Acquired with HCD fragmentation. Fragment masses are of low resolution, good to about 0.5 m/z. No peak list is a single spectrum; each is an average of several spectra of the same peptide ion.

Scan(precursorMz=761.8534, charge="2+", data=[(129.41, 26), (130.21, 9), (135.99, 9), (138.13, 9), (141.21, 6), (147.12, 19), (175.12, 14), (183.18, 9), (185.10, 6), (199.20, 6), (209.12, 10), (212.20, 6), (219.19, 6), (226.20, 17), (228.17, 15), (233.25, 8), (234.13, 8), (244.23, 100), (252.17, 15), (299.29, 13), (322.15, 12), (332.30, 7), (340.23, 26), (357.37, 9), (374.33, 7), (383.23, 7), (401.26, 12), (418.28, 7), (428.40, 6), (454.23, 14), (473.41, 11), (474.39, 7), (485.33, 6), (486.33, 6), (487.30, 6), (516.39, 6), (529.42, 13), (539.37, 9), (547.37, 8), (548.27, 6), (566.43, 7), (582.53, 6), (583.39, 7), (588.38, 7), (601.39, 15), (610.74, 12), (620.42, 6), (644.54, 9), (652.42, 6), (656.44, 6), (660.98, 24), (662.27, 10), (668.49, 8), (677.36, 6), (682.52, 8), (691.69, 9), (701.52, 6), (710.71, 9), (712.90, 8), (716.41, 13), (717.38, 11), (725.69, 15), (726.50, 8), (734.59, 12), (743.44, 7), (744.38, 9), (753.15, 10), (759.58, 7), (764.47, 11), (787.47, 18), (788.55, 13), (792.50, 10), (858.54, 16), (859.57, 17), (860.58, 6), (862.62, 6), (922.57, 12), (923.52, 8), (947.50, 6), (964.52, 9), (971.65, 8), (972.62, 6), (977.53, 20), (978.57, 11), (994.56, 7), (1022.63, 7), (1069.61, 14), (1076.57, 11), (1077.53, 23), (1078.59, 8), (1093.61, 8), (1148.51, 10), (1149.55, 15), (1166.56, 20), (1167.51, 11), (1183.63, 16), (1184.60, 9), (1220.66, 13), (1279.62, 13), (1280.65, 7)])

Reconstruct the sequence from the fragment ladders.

Converting the precursor at m/z 761.8534 (2+) to neutral mass gives 1521.692 Da.

Reading from the C-terminal end, the y series starts at water plus a proton (19.018):
y1 147.12: +128.10 = K/Q
y2 244.23: +97.11 = P
y3 357.37: +113.14 = L/I
y4 428.40: +71.03 = A
y5 529.42: +101.02 = T
y6 644.54: +115.12 = D
y7 759.58: +115.04 = D
y8 922.57: +162.99 = Y
y9 1069.61: +147.04 = F
y10 1183.63: +114.02 = N
The last y ion falls 339.07 short of MH+, which corresponds to a stretch of undetermined residues

The b ladder begins at 1.007 (a proton) and is read from the N-terminus:
b(n) 340.23: +339.22 = a stretch of undetermined residues
b(n) 454.23: +114.00 = N
b(n) 601.39: +147.16 = F
b(n) 764.47: +163.08 = Y
b(n) 994.56: +230.09 = a gap that may be D + D, or E + T, or M + V (this step gives no order)
b(n) 1166.56: +172.00 = a gap that may be A + T, or D + G (this step gives no order)
b(n) 1279.62: +113.06 = L/I
Whole peptide (MH+, less water) minus the last b ion: 225.07 = a gap that may be K/Q + P (this step gives no order)

The steps fix [339.22]NFYDDTALP(K/Q), where a mass stands for residues that they leave open. Read L as L or I.

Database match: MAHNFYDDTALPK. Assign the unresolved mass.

339.22 Da is MAH, whose residues add up to 339.137.
Peptide mass: 1521.692 Da (calculated).

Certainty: 99%
Matched peaks: y2 244.23; b3 340.23; y11^2 660.98; b9-H2O 1077.53; b10 1166.56; y1 147.12; y2-H2O 226.20; y10 1183.63; b10-NH3 1149.55; b5 601.39; a2 175.12; b4 454.23; y9 1069.61; b11 1279.62; y5 529.42; y8 922.57; b3-H2O 322.15; b6 764.47; b10 isotope 1167.51; b10-H2O 1148.51; parent-H2O^2 753.15; y3 357.37; y10 isotope 1184.60; y6 644.54; b9-H2O isotope 1078.59; y8 isotope 923.52; y7 759.58; b8 994.56; b11 isotope 1280.65; y4 428.40; b2-H2O 185.10